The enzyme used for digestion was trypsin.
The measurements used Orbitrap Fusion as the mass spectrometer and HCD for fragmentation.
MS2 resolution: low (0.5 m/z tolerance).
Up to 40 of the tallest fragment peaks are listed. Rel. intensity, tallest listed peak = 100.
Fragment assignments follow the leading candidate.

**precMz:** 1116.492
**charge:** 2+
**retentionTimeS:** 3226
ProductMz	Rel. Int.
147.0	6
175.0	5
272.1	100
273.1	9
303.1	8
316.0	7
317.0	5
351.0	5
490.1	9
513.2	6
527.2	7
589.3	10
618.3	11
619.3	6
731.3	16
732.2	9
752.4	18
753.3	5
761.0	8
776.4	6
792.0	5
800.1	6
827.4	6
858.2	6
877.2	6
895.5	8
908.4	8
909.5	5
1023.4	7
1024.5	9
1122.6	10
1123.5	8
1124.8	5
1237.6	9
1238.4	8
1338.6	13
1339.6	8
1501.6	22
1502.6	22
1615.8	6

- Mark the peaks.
  y1 175.0 | y2 272.1 | b3 316.0 | b4 490.1 | y5 589.3 | b5 618.3 | b6 731.3 | b6 iso1 732.2 | y6 752.4 | y6 iso1 753.3 | b7-NH3 877.2 | y8 908.4 | y8 iso1 909.5 | y10 1122.6 | y10 iso1 1123.5 | y11 1237.6 | y11 iso1 1238.4 | y12 1338.6 | y12 iso1 1339.6 | y13 1501.6 | y13 iso1 1502.6 | a14 1615.8

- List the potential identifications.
  ADEC(pam)QIYTDVDGVYTTDPR, good, 90%

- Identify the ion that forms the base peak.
  The peak at m/z 272.1 is y2: the last 2 residues (PR), charge 1+.